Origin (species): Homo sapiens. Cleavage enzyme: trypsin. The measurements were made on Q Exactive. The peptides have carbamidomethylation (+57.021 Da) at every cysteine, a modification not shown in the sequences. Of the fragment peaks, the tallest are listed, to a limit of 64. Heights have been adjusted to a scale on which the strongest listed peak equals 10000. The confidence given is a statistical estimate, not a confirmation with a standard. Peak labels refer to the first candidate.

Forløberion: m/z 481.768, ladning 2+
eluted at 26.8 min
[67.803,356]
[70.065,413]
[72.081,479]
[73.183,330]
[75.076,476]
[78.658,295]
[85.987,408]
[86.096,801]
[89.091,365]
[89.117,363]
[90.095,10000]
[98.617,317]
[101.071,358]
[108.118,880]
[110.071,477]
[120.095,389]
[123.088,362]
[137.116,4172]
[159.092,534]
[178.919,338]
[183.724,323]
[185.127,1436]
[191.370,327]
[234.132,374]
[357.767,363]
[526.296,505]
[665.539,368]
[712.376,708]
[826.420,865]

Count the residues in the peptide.
7 amino acid residues.

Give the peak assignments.
185.127 -> y_1 +R(+10), 526.296 -> y_4 +QNV, 712.376 -> y_5 +W, 826.420 -> y_6 +N, 234.132 -> b_2-NH3, 72.081 -> imm. V, 101.071 -> imm. Q, 159.092 -> imm. W

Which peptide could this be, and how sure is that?
K(+8)NWQNVR(+10) (prob. 99%)

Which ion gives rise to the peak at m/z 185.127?
At m/z 185.127: y_1, corresponding to the last residue (R), charge 1+.

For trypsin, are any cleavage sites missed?
No, none.

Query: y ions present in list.
y1, y4, y5 and y6.